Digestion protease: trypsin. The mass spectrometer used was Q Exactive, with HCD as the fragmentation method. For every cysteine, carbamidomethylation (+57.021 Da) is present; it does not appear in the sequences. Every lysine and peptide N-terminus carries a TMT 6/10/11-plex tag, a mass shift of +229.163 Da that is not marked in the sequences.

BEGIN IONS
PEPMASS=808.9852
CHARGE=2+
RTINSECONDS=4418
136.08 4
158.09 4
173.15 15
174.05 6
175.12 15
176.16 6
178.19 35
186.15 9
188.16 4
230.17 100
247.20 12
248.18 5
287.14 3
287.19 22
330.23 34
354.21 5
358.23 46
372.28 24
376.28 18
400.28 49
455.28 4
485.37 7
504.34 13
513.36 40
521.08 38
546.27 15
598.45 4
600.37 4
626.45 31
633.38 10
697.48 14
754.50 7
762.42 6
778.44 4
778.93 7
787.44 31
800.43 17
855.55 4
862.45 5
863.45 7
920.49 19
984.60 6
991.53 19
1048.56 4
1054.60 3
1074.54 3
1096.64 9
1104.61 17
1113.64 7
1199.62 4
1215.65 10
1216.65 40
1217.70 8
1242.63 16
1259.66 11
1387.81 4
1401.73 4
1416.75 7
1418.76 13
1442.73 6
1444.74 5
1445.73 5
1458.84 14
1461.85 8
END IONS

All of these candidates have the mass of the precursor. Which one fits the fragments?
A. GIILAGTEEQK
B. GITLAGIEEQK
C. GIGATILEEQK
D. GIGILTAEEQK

A, which is GIILAGTEEQK. How many b and y ions match? 17 for A, 10 for B, 10 for C and 10 for D.

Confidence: very high, 99%
Fragment annotation: 376.28 = y1; 504.34 = y2; 633.38 = y3; 762.42 = y4; 920.49 = y6; 991.53 = y7; 1104.61 = y8; 1217.70 = y9; 287.19 = b1; 400.28 = b2; 513.36 = b3; 626.45 = b4; 697.48 = b5; 754.50 = b6; 855.55 = b7; 984.60 = b8; 1113.64 = b9; 372.28 = a2; 485.37 = a3; 598.45 = a4; 230.17 = cleaved tag